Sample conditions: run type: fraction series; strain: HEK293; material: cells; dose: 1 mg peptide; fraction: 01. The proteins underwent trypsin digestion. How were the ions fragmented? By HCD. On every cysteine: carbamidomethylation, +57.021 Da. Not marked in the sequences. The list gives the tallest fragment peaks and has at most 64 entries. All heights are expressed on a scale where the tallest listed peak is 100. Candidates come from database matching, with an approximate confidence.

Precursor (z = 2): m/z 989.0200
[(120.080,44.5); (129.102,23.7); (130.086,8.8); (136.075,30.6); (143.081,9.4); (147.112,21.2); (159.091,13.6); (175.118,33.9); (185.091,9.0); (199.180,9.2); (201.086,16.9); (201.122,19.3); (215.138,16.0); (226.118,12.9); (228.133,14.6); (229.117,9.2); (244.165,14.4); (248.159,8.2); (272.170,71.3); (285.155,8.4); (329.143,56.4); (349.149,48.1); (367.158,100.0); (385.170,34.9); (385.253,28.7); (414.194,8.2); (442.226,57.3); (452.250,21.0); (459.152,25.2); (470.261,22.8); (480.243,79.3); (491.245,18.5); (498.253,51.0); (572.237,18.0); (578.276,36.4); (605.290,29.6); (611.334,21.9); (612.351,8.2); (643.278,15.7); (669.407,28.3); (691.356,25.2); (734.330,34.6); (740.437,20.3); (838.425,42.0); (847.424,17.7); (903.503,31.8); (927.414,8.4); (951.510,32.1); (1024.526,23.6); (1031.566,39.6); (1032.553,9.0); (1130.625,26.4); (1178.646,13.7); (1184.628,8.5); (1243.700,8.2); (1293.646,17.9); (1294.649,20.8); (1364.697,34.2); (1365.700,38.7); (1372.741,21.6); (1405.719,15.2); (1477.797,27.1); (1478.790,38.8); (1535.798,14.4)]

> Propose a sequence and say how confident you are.
(carb)-VADLYELVQYAGNIIPR (99%)

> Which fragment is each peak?
272.170 = y2; 442.226 = b4; 329.143 = b3; 1031.566 = y9; 734.330 = b6; 175.118 = y1; 903.503 = y8; 136.075 = imm. Y; 605.290 = b5; 385.253 = y3; 669.407 = y6; 1130.625 = y10; 470.261 = internal-ELVQ; 1372.741 = y12; 452.250 = y8^2; 740.437 = y7; 847.424 = b7; 1535.798 = y13; 143.081 = b1; 285.155 = internal-GNI; 1243.700 = y11

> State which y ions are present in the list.
y1, y2, y3, y6, y7, y8, y9, y10, y11, y12 and y13.

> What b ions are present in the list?
b1, b3, b4, b5, b6 and b7.